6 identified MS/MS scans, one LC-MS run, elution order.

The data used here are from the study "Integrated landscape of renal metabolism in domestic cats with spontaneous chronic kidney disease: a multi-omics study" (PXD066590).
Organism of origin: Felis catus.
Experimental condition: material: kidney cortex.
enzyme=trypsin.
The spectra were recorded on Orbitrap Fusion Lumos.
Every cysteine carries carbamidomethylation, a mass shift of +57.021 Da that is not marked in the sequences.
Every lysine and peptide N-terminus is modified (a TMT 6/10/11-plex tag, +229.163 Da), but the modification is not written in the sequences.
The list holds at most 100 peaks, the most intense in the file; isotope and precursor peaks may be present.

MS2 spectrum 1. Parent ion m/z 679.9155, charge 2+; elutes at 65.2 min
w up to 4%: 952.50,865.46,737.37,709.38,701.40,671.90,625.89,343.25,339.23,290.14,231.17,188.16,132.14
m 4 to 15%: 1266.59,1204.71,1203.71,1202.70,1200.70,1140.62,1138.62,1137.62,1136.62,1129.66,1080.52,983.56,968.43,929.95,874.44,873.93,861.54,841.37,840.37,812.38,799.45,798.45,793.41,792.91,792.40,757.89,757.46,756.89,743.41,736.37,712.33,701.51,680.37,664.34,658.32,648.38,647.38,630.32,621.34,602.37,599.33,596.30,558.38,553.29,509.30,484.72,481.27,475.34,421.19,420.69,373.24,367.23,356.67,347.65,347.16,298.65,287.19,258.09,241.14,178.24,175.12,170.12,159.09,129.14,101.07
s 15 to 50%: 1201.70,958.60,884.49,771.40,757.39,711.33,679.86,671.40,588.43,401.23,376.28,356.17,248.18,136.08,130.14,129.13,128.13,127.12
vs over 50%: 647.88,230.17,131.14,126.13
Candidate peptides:
* GNPCILVK (confident)
Formula: C55[13C]8H109N13[15N]2O15S; Calculated mass: 1357.8157 Da; Bonds covered: 7 of 7
Peak labels: 376.28 y1; 475.34 y2; 588.43 y3; 701.51 y4; 861.54 y5; 958.60 y6; 287.19 b1; 401.23 b2; 658.32 b4; 771.40 b5; 884.49 b6; 983.56 b7; 373.24 a2; 630.32 a4; 743.41 a5; 671.40 parent-NH3 2+; 230.17 cleaved tag; 126.13 reporter; 127.12 reporter; 128.13 reporter; 129.13 reporter; 129.14 reporter; 130.14 reporter; 131.14 reporter; 132.14 reporter iso1; 231.17 cleaved tag iso1; 671.90 parent-NH3 2+ iso1

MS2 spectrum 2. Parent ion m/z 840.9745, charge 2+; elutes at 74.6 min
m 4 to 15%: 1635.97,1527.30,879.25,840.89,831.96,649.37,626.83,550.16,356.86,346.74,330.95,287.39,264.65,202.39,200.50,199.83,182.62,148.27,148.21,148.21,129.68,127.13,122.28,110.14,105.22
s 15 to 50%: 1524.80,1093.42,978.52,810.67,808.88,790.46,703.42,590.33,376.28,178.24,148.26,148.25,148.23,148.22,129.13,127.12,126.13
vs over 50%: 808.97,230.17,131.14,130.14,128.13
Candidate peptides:
* SSSVLSLEGSEK (fairly confident)
Formula: C66[13C]8H127N15[15N]2O26; Calculated mass: 1679.9347 Da; Bonds covered: 5 of 11
Peak labels: 376.28 y1; 649.37 y4; 978.52 y7; 590.33 b4; 703.42 b5; 790.46 b6; 831.96 parent-H2O 2+; 230.17 cleaved tag; 126.13 reporter; 127.12 reporter; 127.13 reporter; 128.13 reporter; 129.13 reporter; 130.14 reporter; 131.14 reporter

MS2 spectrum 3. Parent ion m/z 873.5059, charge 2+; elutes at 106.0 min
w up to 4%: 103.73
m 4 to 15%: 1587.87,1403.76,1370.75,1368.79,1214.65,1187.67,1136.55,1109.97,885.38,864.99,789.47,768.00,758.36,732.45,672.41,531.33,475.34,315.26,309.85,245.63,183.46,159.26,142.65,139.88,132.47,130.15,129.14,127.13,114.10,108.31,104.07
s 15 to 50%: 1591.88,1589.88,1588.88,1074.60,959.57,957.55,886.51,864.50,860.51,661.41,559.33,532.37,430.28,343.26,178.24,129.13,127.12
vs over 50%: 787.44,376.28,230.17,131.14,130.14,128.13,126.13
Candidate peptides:
* LSEIDVAQEGVK (confident)
Formula: C71[13C]8H134N16[15N]2O25; Calculated mass: 1744.9977 Da; Bonds covered: 11 of 11
Peak labels: 376.28 y1; 475.34 y2; 532.37 y3; 661.41 y4; 789.47 y5; 860.51 y6; 959.57 y7; 1074.60 y8; 1187.67 y9; 1403.76 y11; 343.26 b1; 430.28 b2; 559.33 b3; 672.41 b4; 787.44 b5; 886.51 b6; 957.55 b7; 1214.65 b9; 1370.75 b11; 315.26 a1; 531.33 a3; 864.50 parent-H2O 2+; 864.99 parent-NH3 2+; 230.17 cleaved tag; 126.13 reporter; 127.12 reporter; 127.13 reporter; 128.13 reporter; 129.13 reporter; 129.14 reporter; 130.14 reporter; 130.15 reporter; 131.14 reporter

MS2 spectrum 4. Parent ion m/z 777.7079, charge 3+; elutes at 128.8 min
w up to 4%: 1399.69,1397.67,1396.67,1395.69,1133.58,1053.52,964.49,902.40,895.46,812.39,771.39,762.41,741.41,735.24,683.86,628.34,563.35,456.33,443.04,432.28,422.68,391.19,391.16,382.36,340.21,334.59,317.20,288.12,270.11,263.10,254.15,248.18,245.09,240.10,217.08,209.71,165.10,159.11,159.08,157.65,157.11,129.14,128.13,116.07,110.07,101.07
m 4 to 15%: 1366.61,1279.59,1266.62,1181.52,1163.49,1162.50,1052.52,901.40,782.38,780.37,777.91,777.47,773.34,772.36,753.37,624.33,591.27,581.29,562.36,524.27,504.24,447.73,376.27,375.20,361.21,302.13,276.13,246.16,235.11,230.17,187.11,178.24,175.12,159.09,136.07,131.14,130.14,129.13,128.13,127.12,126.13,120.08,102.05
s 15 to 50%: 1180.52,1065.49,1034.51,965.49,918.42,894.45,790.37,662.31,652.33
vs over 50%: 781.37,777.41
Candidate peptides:
* MYGAELASVDFQQASEEAR (confident)
Formula: C97[13C]4H156N25[15N]O35S; Calculated mass: 2330.1052 Da; Bonds covered: 18 of 18
Peak labels: 175.12 y1; 246.16 y2; 375.20 y3; 504.24 y4; 591.27 y5; 662.31 y6; 790.37 y7; 918.42 y8; 1065.49 y9; 1180.52 y10; 1279.59 y11; 1366.61 y12; 361.21 b1; 524.27 b2; 581.29 b3; 652.33 b4; 781.37 b5; 894.45 b6; 965.49 b7; 1052.52 b8; 1266.62 b10; 157.11 y1-H2O; 772.36 y7-H2O; 773.34 y7-NH3; 901.40 y8-NH3; 1162.50 y10-H2O; 1163.49 y10-NH3; 1034.51 b8-H2O; 1133.58 b9-H2O; 1395.69 b11-H2O; 624.33 a4; 753.37 a5; 159.08 int(AS); 159.11 int(SV-CO); 187.11 int(SV); 217.08 int(SE); 235.11 int(DF-CO); 263.10 int(DF); 270.11 int(ASE-H2O); 276.13 int(FQ); 288.12 int(ASE); 302.13 int(SVD); 391.16 int(DFQ); 101.07 Imm-Q; 102.05 Imm-E; 120.08 Imm-F; 136.07 Imm-Y; 230.17 cleaved tag; 126.13 reporter; 127.12 reporter; 128.13 reporter; 128.13 reporter; 129.13 reporter; 129.14 reporter; 130.14 reporter; 131.14 reporter; 782.38 b5 iso1; 895.46 b6 iso1; 902.40 y8-NH3 iso1; 1181.52 y10 iso1

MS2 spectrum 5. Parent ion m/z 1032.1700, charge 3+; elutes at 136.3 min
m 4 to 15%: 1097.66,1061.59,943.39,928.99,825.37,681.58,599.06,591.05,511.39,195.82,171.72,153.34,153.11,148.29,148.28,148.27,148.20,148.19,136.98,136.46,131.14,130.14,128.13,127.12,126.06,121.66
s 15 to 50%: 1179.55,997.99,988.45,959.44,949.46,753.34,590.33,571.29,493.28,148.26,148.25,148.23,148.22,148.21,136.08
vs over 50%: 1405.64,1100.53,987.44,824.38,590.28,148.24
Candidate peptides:
* GGMDYAYIPPPGLQPEPGYGYAPNQGR (fairly confident)
Formula: C138[13C]4H205N34[15N]O41S; Calculated mass: 3093.4857 Da; Bonds covered: 9 of 26
Peak labels: 571.29 y5; 1179.55 y11; 1405.64 y13; 949.46 y18 2+; 997.99 y19 2+; 590.28 b4; 753.34 b5; 824.38 b6; 987.44 b7; 1100.53 b8; 959.44 a7; 493.28 int(PPGLQ); 590.33 int(PPPGLQ); 136.08 Imm-Y; 127.12 reporter; 128.13 reporter; 130.14 reporter; 131.14 reporter; 825.37 b6 iso1; 988.45 b7 iso1

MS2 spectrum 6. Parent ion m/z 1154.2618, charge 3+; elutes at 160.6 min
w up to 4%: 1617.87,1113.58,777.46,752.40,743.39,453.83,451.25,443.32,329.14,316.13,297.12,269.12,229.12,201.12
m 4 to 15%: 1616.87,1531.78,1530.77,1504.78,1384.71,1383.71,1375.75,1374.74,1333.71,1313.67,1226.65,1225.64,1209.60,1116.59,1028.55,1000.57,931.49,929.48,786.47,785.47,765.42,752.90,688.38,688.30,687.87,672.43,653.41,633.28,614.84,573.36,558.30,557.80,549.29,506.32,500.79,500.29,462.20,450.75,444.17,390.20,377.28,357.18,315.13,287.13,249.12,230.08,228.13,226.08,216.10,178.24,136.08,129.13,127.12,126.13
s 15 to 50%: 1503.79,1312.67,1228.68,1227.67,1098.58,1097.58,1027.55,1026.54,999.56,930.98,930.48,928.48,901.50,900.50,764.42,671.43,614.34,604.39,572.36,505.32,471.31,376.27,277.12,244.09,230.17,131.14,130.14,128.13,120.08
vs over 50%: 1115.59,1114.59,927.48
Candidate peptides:
* AGLTVNDVDIFEINEAFASQAVYCVEK (confident)
Formula: C149[13C]8H244N34[15N]2O49S; Calculated mass: 3459.7638 Da; Bonds covered: 22 of 26
Peak labels: 376.27 y1; 505.32 y2; 604.39 y3; 764.42 y4; 927.48 y5; 1026.54 y6; 1097.58 y7; 1225.64 y8; 1312.67 y9; 1383.71 y10; 1530.77 y11; 471.31 b3; 572.36 b4; 671.43 b5; 785.47 b6; 900.50 b7; 999.56 b8; 1114.59 b9; 1227.67 b10; 1374.74 b11; 1503.79 b12; 1616.87 b13; 653.41 b5-H2O; 443.32 a3; 201.12 int(TV); 216.10 int(SQ); 226.08 int(NE-H2O); 228.13 int(IN); 229.12 int(DI); 230.08 int(ND); 244.09 int(NE); 249.12 int(FE-CO); 269.12 int(ASQ-H2O); 277.12 int(FE); 287.13 int(ASQ); 297.12 int(NEA-H2O); 315.13 int(NEA); 329.14 int(VND); 357.18 int(EIN); 390.20 int(IFE); 444.17 int(NDVD); 462.20 int(NEAF); 120.08 Imm-F; 136.08 Imm-Y; 230.17 cleaved tag; 126.13 reporter; 127.12 reporter; 128.13 reporter; 129.13 reporter; 130.14 reporter; 131.14 reporter; 316.13 int(NEA) iso1; 377.28 y1 iso1; 506.32 y2 iso1; 573.36 b4 iso1; 672.43 b5 iso1; 765.42 y4 iso1; 786.47 b6 iso1; 901.50 b7 iso1; 928.48 y5 iso1; 929.48 y5 iso2; 1000.57 b8 iso1; 1027.55 y6 iso1; 1028.55 y6 iso2; 1098.58 y7 iso1; 1115.59 b9 iso1; 1116.59 b9 iso2; 1226.65 y8 iso1; 1228.68 b10 iso1; 1313.67 y9 iso1; 1375.75 b11 iso1; 1384.71 y10 iso1; 1504.78 b12 iso1; 1531.78 y11 iso1; 1617.87 b13 iso1